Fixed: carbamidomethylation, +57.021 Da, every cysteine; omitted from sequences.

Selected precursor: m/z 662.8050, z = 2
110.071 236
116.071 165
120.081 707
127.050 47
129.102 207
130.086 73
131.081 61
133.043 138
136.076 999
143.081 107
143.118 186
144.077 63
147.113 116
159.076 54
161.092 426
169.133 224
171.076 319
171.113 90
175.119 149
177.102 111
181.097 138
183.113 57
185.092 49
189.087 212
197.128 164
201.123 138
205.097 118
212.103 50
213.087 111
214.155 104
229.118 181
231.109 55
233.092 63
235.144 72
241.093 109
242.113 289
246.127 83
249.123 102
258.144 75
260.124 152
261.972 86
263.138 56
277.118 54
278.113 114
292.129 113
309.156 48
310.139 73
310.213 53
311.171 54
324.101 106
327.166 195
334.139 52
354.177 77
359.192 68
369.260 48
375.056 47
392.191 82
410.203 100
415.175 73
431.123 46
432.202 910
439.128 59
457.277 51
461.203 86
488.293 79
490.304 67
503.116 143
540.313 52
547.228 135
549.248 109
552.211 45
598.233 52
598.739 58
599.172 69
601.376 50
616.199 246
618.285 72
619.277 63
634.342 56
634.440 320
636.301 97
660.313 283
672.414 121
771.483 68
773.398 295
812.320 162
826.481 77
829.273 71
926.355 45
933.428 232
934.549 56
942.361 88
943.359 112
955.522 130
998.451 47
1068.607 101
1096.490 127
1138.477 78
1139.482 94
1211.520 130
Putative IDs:
1. IDYCILDPCR (0.99)
PTMs: only the fixed ones
Chemical formula: C56H89N15O18S2
Precursor mass error: +0.2 ppm
Cleavages seen: 8 of 9
Assigned peaks:
136.08 imm. Y
432.20 y(3)
773.40 y(6)
660.31 y(5)
933.43 y(7)
229.12 b(2)
175.12 y(1)
201.12 a(2)
133.04 imm. C(cam)
547.23 y(4)
1211.52 y(9)
1096.49 y(8)
415.18 y(3)-NH3
439.13 int(DYC)
552.21 b(4)

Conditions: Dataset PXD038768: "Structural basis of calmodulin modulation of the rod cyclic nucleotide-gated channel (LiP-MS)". Sample organism: Bos taurus. Sample details: material: rod outer segment membranes. Protease used: trypsin. The fragmentation method was HCD, and the measurements were made on Orbitrap Exploris 480.